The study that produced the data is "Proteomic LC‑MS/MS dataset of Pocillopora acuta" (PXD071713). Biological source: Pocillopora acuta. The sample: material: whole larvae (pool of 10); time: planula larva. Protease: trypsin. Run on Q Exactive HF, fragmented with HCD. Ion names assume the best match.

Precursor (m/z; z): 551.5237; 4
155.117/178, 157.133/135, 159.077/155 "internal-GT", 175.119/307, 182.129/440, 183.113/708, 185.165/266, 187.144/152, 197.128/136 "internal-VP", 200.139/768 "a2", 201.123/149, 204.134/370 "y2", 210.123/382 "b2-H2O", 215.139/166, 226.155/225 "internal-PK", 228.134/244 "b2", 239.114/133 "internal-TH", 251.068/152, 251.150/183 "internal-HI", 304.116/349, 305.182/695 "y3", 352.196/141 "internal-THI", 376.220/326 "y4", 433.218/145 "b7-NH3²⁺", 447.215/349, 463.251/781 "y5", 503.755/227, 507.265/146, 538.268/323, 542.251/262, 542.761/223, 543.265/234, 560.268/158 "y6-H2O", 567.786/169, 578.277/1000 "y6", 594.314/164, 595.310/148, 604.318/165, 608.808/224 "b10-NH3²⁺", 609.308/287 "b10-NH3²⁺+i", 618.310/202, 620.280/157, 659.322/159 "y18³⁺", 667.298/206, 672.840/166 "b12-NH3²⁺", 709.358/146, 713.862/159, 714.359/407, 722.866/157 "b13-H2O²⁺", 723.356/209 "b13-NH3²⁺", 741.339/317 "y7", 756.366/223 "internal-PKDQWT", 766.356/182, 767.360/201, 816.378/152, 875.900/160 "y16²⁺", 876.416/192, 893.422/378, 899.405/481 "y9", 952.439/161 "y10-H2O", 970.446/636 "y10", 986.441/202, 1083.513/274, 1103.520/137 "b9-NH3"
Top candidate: QVPKDQWTHIAGTYDSATGK 0.99
PTMs: none | Chemical formula: C97H147N27O32 | Matched intensity: 53% | Cleavages seen: 10 of 19 | Neutral mass: 2202.066 Da | Order taken from the database: Q1-V2, P3-K4, D5-I10, G12-T13, G19-K20